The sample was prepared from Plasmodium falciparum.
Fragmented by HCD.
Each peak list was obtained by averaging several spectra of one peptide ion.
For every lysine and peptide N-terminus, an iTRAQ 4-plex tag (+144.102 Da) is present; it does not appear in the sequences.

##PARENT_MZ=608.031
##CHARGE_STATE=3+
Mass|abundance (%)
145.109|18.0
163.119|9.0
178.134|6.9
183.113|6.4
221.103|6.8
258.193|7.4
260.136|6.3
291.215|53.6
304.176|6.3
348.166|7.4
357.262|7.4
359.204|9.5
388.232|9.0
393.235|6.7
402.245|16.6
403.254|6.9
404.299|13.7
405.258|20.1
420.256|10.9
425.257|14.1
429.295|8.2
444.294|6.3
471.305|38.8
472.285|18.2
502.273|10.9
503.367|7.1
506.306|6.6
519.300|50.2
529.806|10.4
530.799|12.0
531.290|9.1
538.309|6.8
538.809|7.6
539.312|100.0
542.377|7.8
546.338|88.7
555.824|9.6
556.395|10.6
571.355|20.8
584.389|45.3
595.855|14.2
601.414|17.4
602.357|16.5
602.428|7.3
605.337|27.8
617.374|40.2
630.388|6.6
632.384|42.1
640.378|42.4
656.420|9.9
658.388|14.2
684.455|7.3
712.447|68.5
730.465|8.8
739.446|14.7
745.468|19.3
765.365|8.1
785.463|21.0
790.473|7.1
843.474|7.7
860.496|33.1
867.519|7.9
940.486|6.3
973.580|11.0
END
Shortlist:
1) LVNLQHLDLLNNK (very high, 99%)
Molecular formula: C76[13C]6H140N22[15N]2O22
Share of listed intensity explained: 53%
Bonds covered: 12 of 12
Stretches of unproven order: none
Explained peaks: 145.109 [tag ion], 258.193 [b1], 291.215 [y1], 357.262 [b2], 388.232 [y2-NH3], 405.258 [y2], 425.257 [b6 2+], 471.305 [b3], 502.273 [y3-NH3], 519.300 [y3], 530.799 [b8-NH3 2+], 539.312 [b8 2+], 555.824 [y8 2+], 556.395 [a4], 584.389 [b4], 595.855 [b9 2+], 602.357 [prec-NH3 3+], 632.384 [y4], 684.455 [a5], 712.447 [b5], 745.468 [y5], 843.474 [y6-NH3], 860.496 [y6], 973.580 [y7]